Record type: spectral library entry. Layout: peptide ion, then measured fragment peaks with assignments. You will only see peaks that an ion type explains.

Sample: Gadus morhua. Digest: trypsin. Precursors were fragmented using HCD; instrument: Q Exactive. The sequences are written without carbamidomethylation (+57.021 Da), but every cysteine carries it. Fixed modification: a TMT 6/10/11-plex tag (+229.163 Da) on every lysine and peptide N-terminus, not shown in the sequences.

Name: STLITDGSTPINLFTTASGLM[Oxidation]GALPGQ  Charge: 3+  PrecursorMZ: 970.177
120.081 9% F immonium
147.076 35% y1
155.081 15% int(PG)
183.149 11% int(PI-CO)
187.071 10% y2-NH3
204.098 38% y2
205.064 6% int(M[Oxidation]G)
211.144 7% int(PI)
228.134 5% int(IN)
230.170 12% whole tag
276.101 6% int(M[Oxidation]GA)
301.150 100% y3
325.187 24% int(PIN)
414.234 11% y4
418.249 5% b2
438.271 10% int(PINL)
531.334 21% b3
644.418 28% b4
745.465 10% b5
860.493 30% b6
917.514 11% b7
986.535 7% b8-H2O
1004.546 20% b8
1077.598 5% a9
1087.583 24% b9-H2O
1105.593 45% b9
1315.730 8% b11
1429.771 7% b12
1542.851 5% b13
1543.858 7% b13 M+1
Est. probability: 99%

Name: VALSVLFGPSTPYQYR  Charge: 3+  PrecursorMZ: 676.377
120.081 73% F immonium
155.081 9% int(GP)
175.119 15% y1
230.170 22% whole tag
233.128 7% int(PY-CO)
261.123 6% int(PY)
301.243 7% a1
329.238 19% b1
338.182 7% y2
363.681 7% y5^2
389.181 14% int(PYQ)
400.275 27% b2
466.240 7% y3
513.359 33% b3
582.380 49% b4-H2O
600.391 100% b4
629.303 10% y4
671.464 17% a5
681.449 44% b5-H2O
699.459 96% b5
709.329 10% y5-NH3
726.356 76% y5
812.543 59% b6
827.403 16% y6
914.435 22% y7
959.611 7% b7
1011.487 40% y8
1016.632 7% b8
1068.509 38% y9
1215.577 18% y10
Est. probability: 99%

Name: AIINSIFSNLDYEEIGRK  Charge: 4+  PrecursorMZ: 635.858
120.081 81% F immonium
136.076 10% Y immonium
184.072 12% int(NS-H2O)
202.082 14% int(NS)
230.170 39% whole tag
301.207 23% b1
351.745 12% y4^2
376.275 29% y1
386.296 10% a2
414.291 68% b2
416.266 13% y5^2
527.375 61% b3
562.319 58% y7^2
572.371 17% y3-NH3
619.832 32% y8^2
641.418 70% b4
676.375 20% y9^2
700.455 17% a5
710.440 50% b5-H2O
728.451 100% b5
733.396 23% y10^2
768.401 7% y11-NH3^2
776.912 43% y11^2
823.525 7% b6-H2O
841.534 21% b6
841.935 14% y12-NH3^2
850.446 58% y12^2
1238.655 10% y8
Est. probability: 99%

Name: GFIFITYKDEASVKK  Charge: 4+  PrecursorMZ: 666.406
120.081 44% F immonium
136.076 22% Y immonium
230.170 100% whole tag
287.191 9% b1
376.275 55% y1
406.265 8% a2
434.259 18% b2
495.839 14% y5^2
547.344 25% b3
560.360 19% y6^2
694.412 30% b4
772.449 22% b9^2
807.499 11% b5
908.544 11% b6
928.559 11% y10^2
1058.636 9% y12^2
Est. probability: 99%